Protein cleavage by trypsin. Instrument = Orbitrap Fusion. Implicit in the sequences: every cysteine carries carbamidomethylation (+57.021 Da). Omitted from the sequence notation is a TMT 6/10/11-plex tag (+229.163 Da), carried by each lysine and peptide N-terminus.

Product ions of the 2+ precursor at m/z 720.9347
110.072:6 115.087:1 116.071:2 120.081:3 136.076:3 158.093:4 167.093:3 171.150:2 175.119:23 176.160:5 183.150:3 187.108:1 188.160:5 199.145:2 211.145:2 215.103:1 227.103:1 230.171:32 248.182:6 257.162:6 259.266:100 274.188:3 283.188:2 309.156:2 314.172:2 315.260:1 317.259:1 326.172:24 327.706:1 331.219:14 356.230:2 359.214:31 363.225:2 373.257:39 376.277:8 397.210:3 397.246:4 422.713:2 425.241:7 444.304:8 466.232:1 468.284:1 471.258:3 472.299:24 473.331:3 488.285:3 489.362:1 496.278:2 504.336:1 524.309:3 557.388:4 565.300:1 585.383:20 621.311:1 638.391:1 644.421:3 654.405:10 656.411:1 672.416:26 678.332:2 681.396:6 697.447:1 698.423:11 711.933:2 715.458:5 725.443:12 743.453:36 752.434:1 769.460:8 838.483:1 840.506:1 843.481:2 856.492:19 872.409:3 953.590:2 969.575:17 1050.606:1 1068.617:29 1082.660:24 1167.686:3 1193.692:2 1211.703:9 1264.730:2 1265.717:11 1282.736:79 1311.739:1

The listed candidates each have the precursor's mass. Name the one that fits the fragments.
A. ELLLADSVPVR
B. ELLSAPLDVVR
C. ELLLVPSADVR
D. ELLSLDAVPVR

Choose B, ELLSAPLDVVR.

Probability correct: 99%
Fragment annotation: 158.093 y1-NH3, 171.150 int. VV-CO, 175.119 y1, 183.150 int. PL-CO, 187.108 int. DV-CO, 199.145 int. VV, 211.145 int. PL, 215.103 int. DV, 230.171 intact tag, 257.162 y2-NH3, 274.188 y2, 314.172 int. DVV, 326.172 int. PLD, 331.219 a1, 356.230 y3-NH3, 359.214 b1, 373.257 y3, 397.210 int. APLD, 425.241 int. PLDV, 444.304 a2, 471.258 y4-NH3, 472.299 b2, 488.285 y4, 524.309 int. PLDVV, 557.388 a3, 585.383 b3, 644.421 a4, 654.405 b4-H2O, 672.416 b4, 681.396 y6-NH3, 698.423 y6, 711.933 precursor-H2O 2+, 715.458 a5, 725.443 b5-H2O, 743.453 b5, 752.434 y7-NH3, 769.460 y7, 838.483 y8-H2O, 840.506 b6, 856.492 y8, 953.590 b7, 969.575 y9, 1050.606 b8-H2O, 1068.617 b8, 1082.660 y10, 1167.686 b9